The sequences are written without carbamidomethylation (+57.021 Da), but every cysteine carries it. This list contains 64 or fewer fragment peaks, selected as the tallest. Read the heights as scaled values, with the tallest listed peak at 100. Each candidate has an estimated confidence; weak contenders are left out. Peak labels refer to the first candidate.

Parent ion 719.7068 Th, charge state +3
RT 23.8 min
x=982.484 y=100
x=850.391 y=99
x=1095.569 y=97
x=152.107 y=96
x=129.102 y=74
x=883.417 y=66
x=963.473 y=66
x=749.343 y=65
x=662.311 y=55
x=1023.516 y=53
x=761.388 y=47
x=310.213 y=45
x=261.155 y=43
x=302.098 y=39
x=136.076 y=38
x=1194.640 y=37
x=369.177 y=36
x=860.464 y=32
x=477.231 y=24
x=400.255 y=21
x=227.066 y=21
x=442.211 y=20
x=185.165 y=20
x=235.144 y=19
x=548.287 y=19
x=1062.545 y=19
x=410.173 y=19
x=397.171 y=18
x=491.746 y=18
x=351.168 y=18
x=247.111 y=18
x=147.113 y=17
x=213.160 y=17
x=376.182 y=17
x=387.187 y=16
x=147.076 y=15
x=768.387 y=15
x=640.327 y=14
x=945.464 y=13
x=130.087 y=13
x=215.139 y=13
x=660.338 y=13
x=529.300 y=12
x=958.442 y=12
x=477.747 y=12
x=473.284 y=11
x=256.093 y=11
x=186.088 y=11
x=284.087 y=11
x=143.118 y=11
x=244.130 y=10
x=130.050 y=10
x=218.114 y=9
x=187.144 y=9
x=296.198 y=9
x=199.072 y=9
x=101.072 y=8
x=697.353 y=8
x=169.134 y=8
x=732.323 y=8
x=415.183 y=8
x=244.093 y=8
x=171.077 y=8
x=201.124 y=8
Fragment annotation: 147.11 [y1 +K] | 261.16 [y2 +N] | 376.18 [y3 +D] | 477.23 [y4 +T] | 662.31 [y6 +GQ] | 749.34 [y7 +S] | 850.39 [y8 +T] | 963.47 [y9 +L] | 1062.55 [y10 +V] | 640.33 [b5] | 697.35 [b6 +G] | 768.39 [b7 +A] | 883.42 [b8 +D] | 442.21 [b8++] | 982.48 [b9 +V] | 491.75 [b9++] | 1095.57 [b10 +L] | 548.29 [b10++] | 1194.64 [b11 +V] | 129.10 [y1-H2O] | 130.09 [y1-NH3] | 244.13 [y2-NH3] | 732.32 [y7-NH3] | 945.46 [y9-H2O] | 185.17 [internal-VL-CO] | 186.09 [internal-GQ] | 187.14 [internal-LT-CO] | 213.16 [internal-VL] | 215.14 [internal-LT] | 244.09 [internal-GAD] | 101.07 [immonium Q]
Matches:
- KADEK[+68.0262]GADVLVLTSGQTDNK: 0.95
Mods: crotonylation on K5 | Matched intensity: 59% | Backbone bonds with an ion: 14 of 19 | Taxon: Escherichia coli

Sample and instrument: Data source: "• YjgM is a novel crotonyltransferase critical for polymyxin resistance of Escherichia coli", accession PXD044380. Sample origin: Escherichia coli. The sample: material: whole-cell protein; genotype: wild type; extract: crotonyl-lysine peptide enrichment. Cleavage enzyme: trypsin. Mass spectrometer Q Exactive, fragmentation HCD.